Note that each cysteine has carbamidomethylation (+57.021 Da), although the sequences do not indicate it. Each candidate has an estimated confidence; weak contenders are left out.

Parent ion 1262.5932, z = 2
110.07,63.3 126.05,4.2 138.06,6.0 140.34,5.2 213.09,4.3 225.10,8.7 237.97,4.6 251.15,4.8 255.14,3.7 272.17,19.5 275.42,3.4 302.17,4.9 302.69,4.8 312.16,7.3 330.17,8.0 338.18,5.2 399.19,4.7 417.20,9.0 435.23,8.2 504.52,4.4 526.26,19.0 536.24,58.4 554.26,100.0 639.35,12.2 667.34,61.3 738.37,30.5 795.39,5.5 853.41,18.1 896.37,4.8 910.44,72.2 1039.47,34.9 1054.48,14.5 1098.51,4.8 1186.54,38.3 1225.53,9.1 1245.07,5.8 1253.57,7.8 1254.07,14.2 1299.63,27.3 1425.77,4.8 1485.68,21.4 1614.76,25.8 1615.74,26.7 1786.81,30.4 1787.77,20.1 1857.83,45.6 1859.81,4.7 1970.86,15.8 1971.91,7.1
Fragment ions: y2 +PR (272.17); y3 +Y (435.23); y7 (853.41); y10 +FEG (1186.54); y11 +L (1299.63); y15 (1786.81); y16 +A (1857.83); y18++ +HI (1054.48); b3 +[Formyl]-TTV (330.17); b4 +S (417.20); b5 +H (554.26); b6 +I (667.34); b7 +A (738.37); b8 +G (795.39); b9 +D (910.44); b10 +E (1039.47); b11 +W (1225.53); b13 +LF (1485.68); b14 +E (1614.76); y2-NH3 (255.14); b2-H2O (213.09); b3-H2O (312.16); b4-H2O (399.19); b5-H2O (536.24); a3 (302.17); a5 (526.26); p-H2O++ (1253.57); p-NH3++ (1254.07); SH internal (225.10); HI internal (251.15); imm(H) (110.07)
Putative peptide: [Formyl]-TTVSHIAGDEWLFEGPGTYYPR
Conf.: 85%
Modifications: formylation on the N-terminus; Chemical formula: C116H162N28O36; Error: +0.5 ppm; Intensity explained: 84%; Backbone bonds with an ion: 15 of 21

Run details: Species listed for the study: Dictyostelium discoideum and Salmonella enterica subsp. enterica serovar Typhimurium str. 14028S. Vacuole-enriched fractions run on NuPAGE 4-12% gel, each lane cut into 10 slices, reduced, alkylated, in-gel trypsin digestion, C18 desalting; nano-LC (EASY-nLC 1000, 15 cm C18, 30 min gradient) on Q Exactive Plus, DDA top-10 HCD. Proteins were proteolysed with trypsin. Fragmentation: HCD.